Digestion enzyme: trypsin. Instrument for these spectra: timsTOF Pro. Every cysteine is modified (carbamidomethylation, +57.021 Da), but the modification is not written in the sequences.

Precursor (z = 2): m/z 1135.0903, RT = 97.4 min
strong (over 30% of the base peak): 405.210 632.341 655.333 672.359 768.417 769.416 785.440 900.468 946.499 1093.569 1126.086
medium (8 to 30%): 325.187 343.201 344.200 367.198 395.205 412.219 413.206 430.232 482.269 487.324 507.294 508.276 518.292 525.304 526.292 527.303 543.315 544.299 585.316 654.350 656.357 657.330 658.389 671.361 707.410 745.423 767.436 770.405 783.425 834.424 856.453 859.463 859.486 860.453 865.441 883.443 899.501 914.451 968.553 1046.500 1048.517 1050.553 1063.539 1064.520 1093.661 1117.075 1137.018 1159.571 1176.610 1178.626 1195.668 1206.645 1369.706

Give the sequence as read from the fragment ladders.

Precursor: m/z 1135.0903; charge: 2+; neutral mass: 2268.166 Da.

y ions read from the C-terminal end; the starting point is water plus a proton (19.018):
y? 405.210: +386.192 = a gap, not read here
y? 518.292: +113.082 = L/I
y? 632.341: +114.049 = N
y? 745.423: +113.082 = L/I
y? 859.463: +114.040 = N
y? 946.499: +87.036 = S
y? 1093.569: +147.070 = F
y? 1206.645: +113.076 = L/I
y? 1369.706: +163.061 = Y
Interval from the last y ion to the full peptide (MH+): 899.47 = a gap, not read here

b ladder, read from the N-terminal end, beginning with a proton (1.007):
b? 343.201: +342.194 = maybe R + W; order not shown
b? 430.232: +87.031 = S
b? 543.315: +113.083 = L/I
b? 672.359: +129.044 = E
b? 785.440: +113.081 = L/I
b? 900.468: +115.028 = D
b? 1063.539: +163.071 = Y
b? 1176.610: +113.071 = L/I

Partial sequence: {342.194}SLELDYLFSNLNL{386.192}. L stands for leucine or isoleucine, which have the same mass.

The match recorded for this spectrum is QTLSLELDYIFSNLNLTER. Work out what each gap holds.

- QTL: calculated 342.190, observed 342.194
- TER: calculated 386.191, observed 386.192
Its calculated mass is 2268.164 Da, and the precursor gives 2268.166.

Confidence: firm
Ions assigned: b3-H2O (325.187), b3 (343.201), y3 (405.210), b4-H2O (412.219), b4-NH3 (413.206), b4 (430.232), y4 (518.292), b5-H2O (525.304), b5-NH3 (526.292), b5 (543.315), y5 (632.341), b6-H2O (654.350), b6-NH3 (655.333), b6 (672.359), y6 (745.423), b7-H2O (767.436), b7-NH3 (768.417), b7 (785.440), y7 (859.463), b8-NH3 (883.443), b8 (900.468), y8 (946.499), b9-NH3 (1046.500), b9 (1063.539), y9 (1093.569), prec-H2O++ (1126.086), b10-NH3 (1159.571), b10 (1176.610), y10 (1206.645), y11 (1369.706)